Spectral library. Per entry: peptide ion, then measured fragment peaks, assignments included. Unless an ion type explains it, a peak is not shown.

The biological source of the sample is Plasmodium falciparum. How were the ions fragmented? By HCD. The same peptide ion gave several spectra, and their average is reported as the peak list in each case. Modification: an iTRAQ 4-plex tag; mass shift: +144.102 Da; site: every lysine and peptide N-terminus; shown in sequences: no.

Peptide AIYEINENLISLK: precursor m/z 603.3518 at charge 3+
136.076	21	Y immonium
145.108	26	intact tag
173.129	6	int(IS-CO)
200.140	7	int(IN-CO)
201.124	7	int(IS)
216.146	8	b1
226.083	13	int(NE-H2O)
228.135	10	int(IN)
244.094	17	int(NE)
291.216	84	y1
329.232	22	b2
404.300	35	y2
464.301	7	a3
491.333	100	y3
492.295	23	b3
593.344	10	a4
621.339	81	b4
706.425	6	a5
717.500	8	y5
734.424	33	b5
735.418	15	b5 isotope
848.467	19	b6
977.510	14	b7
1091.553	13	b8
Estimated probability: 99%

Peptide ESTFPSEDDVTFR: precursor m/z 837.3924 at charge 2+
145.108	25	intact tag
175.119	22	y1
246.157	17	a1
274.153	26	b1
361.185	14	b2
423.236	9	y3
434.239	10	a3
444.222	43	b3-H2O
462.233	30	b3
522.305	45	y4
544.190	13	int(PSEDD)
581.307	29	a4
591.290	22	b4-H2O
609.301	23	b4
637.331	35	y5
752.357	9	y6
828.389	9	parent-H2O++
968.433	12	y8
1065.488	100	y9
1212.556	19	y10
1313.609	9	y11
1400.636	17	y12
Estimated probability: 99%

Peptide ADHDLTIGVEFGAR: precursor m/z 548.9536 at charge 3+
102.055	50	E immonium
110.072	64	H immonium
145.109	86	intact tag
175.120	73	y1
234.622	25	b3++
246.158	44	y2
292.135	100	b4++
348.678	22	b5++
390.197	49	b6-H2O++
450.249	29	y4
583.264	46	b4
735.385	54	y7
Estimated probability: 99%

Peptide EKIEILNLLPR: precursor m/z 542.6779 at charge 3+
145.109	15	intact tag
175.119	10	y1
272.172	8	y2
273.678	7	b2++
330.221	14	b3++
385.256	14	y3
394.741	100	b4++
451.284	31	b5++
498.341	21	y4
507.825	17	b6++
536.673	9	parent-H2O+++
537.003	19	parent-NH3+++
564.847	35	b7++
612.383	68	y5
725.467	32	y6
788.476	19	b4
838.550	12	y7
901.559	8	b5
Estimated probability: 99%